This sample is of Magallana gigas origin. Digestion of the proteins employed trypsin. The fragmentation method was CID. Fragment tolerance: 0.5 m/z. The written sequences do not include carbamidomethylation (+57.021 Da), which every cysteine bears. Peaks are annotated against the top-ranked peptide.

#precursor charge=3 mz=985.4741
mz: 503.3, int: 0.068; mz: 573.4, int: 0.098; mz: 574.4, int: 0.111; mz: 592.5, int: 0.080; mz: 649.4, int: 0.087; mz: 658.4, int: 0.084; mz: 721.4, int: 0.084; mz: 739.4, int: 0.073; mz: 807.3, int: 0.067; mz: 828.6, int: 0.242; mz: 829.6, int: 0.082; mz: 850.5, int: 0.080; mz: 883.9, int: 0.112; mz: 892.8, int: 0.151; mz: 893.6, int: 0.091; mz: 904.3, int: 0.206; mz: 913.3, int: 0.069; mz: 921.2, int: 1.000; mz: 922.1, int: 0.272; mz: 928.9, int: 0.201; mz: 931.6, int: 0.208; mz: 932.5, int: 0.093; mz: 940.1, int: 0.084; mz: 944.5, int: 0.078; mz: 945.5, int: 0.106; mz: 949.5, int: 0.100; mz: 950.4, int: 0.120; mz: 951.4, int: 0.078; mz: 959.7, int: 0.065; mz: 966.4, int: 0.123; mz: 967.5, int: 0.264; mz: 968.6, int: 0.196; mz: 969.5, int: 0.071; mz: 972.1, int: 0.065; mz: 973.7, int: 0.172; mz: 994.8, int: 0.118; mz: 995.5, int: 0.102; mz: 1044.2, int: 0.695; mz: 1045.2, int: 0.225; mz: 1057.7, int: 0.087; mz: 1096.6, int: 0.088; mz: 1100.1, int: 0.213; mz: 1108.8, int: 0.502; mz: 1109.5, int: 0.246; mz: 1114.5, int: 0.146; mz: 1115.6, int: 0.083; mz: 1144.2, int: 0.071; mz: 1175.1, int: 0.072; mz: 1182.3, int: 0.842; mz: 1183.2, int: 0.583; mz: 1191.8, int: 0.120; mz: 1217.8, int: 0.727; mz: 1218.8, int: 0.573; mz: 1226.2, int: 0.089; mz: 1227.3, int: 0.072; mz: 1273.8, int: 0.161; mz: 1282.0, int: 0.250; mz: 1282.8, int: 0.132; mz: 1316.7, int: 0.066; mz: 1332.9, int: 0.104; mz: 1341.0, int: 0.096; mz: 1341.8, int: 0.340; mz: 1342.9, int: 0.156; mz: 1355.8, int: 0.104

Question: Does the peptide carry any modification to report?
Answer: Nope.

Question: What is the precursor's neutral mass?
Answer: Using (m/z − 1.00728) × 3, the mass is 2953.400 Da.

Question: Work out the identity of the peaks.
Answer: 573.4 [y5] | 807.3 [y7] | 944.5 [y8] | 658.4 [y11^2+] | 828.6 [y14^2+] | 892.8 [y15^2+] | 921.2 [y16^2+] | 994.8 [y17^2+] | 1044.2 [y18^2+] | 1108.8 [y19^2+] | 1182.3 [y20^2+] | 1217.8 [y21^2+] | 1282.0 [y22^2+] | 592.5 [b6] | 739.4 [b7] | 967.5 [b9] | 1114.5 [b10] | 1191.8 [b21^2+] | 503.3 [b5-H2O] | 721.4 [b7-H2O] | 850.5 [b8-H2O] | 949.5 [b9-H2O] | 1226.2 [b22-H2O^2+] | 968.6 [b9 iso1] | 1115.6 [b10 iso1]

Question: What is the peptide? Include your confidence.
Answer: SGTFQAFEVFGQNLLQNEHYASPDVR - secure

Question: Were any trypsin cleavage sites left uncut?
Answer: There are none.

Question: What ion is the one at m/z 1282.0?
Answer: What appears at m/z 1282.0 is y22^2+, namely the last 22 residues (QAFEVFGQNLLQNEHYASPDVR), charge 2+.